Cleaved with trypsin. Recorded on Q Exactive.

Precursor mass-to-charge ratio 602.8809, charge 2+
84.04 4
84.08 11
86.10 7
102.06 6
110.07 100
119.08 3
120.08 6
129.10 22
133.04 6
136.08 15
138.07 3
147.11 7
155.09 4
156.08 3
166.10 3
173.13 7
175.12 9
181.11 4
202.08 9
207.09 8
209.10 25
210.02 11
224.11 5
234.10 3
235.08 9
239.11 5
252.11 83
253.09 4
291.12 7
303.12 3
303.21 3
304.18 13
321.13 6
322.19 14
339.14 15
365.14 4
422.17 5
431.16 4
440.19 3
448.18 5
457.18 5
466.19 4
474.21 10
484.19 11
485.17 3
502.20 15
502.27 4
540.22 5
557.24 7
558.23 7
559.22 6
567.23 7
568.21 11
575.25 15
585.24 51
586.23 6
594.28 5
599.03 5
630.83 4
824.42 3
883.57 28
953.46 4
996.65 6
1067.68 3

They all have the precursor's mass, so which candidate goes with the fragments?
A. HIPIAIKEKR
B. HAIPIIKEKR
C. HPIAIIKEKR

B, i.e. HAIPIIKEKR. The b and y ions that match come to 3 for A, 7 for B and 3 for C.

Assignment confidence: 99%
Identified fragments: 84.04 = immonium E-H2O; 84.08 = immonium K-NH3; 86.10 = immonium L/I; 102.06 = immonium E; 110.07 = immonium H; 175.12 = y1; 181.11 = a2; 209.10 = b2; 303.21 = y2; 304.18 = b3-H2O; 322.19 = b3; 883.57 = y7; 996.65 = y8; 1067.68 = y9